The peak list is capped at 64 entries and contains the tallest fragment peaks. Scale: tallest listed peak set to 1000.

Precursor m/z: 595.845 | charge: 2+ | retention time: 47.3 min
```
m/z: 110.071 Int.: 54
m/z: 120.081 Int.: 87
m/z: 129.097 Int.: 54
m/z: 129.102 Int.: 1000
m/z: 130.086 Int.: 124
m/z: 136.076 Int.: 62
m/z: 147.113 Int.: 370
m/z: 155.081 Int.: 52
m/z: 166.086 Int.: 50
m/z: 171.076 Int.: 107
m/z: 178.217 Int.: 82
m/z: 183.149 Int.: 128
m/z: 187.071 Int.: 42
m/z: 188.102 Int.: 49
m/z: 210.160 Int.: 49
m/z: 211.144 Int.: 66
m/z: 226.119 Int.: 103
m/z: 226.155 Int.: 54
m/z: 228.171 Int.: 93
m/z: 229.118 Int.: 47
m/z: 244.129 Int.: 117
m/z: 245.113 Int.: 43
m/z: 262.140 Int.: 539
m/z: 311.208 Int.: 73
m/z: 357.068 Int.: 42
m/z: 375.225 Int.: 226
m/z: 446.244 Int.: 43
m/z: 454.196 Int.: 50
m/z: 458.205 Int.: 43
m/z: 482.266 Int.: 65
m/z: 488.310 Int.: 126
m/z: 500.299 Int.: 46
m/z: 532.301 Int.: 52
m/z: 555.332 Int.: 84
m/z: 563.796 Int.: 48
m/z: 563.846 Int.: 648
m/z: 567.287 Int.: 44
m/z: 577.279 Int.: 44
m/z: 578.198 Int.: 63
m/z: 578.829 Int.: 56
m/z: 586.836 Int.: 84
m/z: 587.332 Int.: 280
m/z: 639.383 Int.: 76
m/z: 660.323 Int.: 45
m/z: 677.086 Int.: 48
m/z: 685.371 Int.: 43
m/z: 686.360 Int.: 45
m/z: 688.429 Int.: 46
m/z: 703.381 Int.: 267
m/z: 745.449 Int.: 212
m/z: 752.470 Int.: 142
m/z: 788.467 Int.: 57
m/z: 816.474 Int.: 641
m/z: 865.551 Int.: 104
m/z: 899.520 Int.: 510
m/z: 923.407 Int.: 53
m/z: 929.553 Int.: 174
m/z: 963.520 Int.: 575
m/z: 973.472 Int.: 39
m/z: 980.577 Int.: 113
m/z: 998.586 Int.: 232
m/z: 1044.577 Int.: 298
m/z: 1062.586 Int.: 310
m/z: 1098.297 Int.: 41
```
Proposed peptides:
1) KVM(+15.99)AGSLLLDK [confident]
Modifications: oxidation on M3
Calculated mass: 1189.6740 Da
Backbone bonds with an ion: 8 of 10
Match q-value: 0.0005
Protein: Cytoplasmic FMR1-interacting protein 1 (CYFIP1, Q7L576)
Position in protein: 715-725
Organism: Homo sapiens
Precursor neutral mass: 1189.675 Da
Order not fixed by the main ion series: M3-A4, S6-L7
Annotated peaks:
  147.113 y1
  262.140 y2
  375.225 y3
  488.310 y4
  688.429 y6
  745.449 y7
  963.520 y9
  482.266 y9²⁺
  1062.586 y10
  228.171 b2
  446.244 b4
  703.381 b7
  816.474 b8
  929.553 b9
  1044.577 b10
  129.102 y1-H2O
  130.086 y1-NH3
  244.129 y2-H2O
  245.113 y2-NH3
  899.520 y9-CH4SO
  998.586 y10-CH4SO
  210.160 b2-H2O
  211.144 b2-NH3
  311.208 b3-CH4SO
  639.383 b7-CH4SO
  685.371 b7-H2O
  686.360 b7-NH3
  752.470 b8-CH4SO
  865.551 b9-CH4SO
  980.577 b10-CH4SO
  788.467 a8
  563.846 precursor-CH4SO²⁺
  586.836 precursor-H2O²⁺
  587.332 precursor-NH3²⁺
  229.118 int LD

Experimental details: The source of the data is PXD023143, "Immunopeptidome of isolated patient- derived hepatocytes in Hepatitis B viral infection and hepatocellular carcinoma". Source species: Homo sapiens. Sample conditions: extract: HLA-I bound peptides (immunoprecipitation). The peptides were measured without protease digestion. Mass spectrometer: Orbitrap Fusion Lumos. Fragmentation method: HCD.